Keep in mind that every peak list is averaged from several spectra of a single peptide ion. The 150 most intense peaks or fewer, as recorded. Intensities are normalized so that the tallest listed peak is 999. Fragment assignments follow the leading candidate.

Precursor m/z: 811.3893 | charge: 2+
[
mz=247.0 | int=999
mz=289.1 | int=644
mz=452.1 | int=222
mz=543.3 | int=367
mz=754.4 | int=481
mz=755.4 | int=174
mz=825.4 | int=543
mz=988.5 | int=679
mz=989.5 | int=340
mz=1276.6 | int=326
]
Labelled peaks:
y5: 543.3
y7: 754.4
y8: 825.4
y9: 988.5
y11: 1276.6
b2: 247.0
y7 M+1: 755.4
y9 M+1: 989.5
Best candidate: DMVC[Carbamidomethyl]QYANPPISVK 90%
Explained intensity: 82% | Bonds covered: 6 of 13 | Order not fixed by the main ion series: D1-M2, C4-Q5, N8-P9, P10-K14

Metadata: The biological source of the sample is Zea mays. The fragments were produced by HCD. MS2 resolution: low (0.5 m/z tolerance).